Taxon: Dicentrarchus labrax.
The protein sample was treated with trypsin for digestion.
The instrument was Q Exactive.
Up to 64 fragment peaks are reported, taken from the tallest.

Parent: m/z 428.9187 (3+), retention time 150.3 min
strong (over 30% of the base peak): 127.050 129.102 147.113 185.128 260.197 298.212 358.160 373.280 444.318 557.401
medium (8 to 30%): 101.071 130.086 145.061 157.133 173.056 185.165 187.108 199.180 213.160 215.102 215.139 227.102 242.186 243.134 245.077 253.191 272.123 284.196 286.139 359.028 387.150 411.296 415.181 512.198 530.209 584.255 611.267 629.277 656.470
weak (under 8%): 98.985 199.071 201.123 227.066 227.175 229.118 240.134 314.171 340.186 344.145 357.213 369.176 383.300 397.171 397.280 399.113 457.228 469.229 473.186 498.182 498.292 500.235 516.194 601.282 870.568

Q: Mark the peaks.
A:
- 147.113: y1
- 260.197: y2
- 373.280: y3
- 444.318: y4
- 557.401: y5
- 656.470: y6
- 870.568: y8
- 173.056: b2
- 286.139: b3
- 415.181: b4
- 530.209: b5
- 629.277: b6
- 129.102: y1-H2O
- 130.086: y1-NH3
- 242.186: y2-H2O
- 397.171: b4-H2O
- 512.198: b5-H2O
- 611.267: b6-H2O
- 145.061: a2
- 601.282: a6
- 157.133: LA-CO internal
- 185.128: LA internal
- 185.165: VL-CO internal
- 187.108: DV-CO internal
- 199.180: LL-CO internal
- 201.123: DL-CO internal
- 213.160: VL internal
- 215.102: DV internal
- 215.139: LE-CO internal
- 227.066: ED-H2O internal
- 227.175: LL internal
- 229.118: DL internal
- 243.134: LE internal
- 245.077: ED internal
- 284.196: VLA internal
- 298.212: LAL internal
- 314.171: DVV internal
- 344.145: EDV internal
- 358.160: DLE internal
- 397.280: VLAL internal
- 411.296: LALL internal
- 457.228: LEDV internal
- 473.186: DLED internal

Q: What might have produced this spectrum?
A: {"GDLEDVVLALLK": "firm"}